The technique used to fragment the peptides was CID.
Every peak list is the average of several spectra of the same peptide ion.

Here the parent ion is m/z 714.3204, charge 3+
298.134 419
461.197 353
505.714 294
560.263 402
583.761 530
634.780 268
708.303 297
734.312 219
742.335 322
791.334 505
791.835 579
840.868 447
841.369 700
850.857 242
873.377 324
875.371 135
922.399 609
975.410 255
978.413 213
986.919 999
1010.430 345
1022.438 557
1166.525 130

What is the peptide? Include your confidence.
PAEYVNWDGVHMTEAMYK - 0.99

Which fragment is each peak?
298.134 b3 | 461.197 b4 | 505.714 y8^2 | 560.263 b5 | 583.761 y10^2 | 634.780 b11^2 | 708.303 precursor-H2O^3 | 734.312 y12^2 | 742.335 y6 | 791.334 y13^2 | 791.835 y13^2+i | 840.868 y14^2 | 841.369 y14^2+i | 850.857 b15^2 | 873.377 y7 | 922.399 y15^2 | 975.410 b8 | 978.413 y16-NH3^2 | 986.919 y16^2 | 1010.430 y8 | 1022.438 y17^2 | 1166.525 y10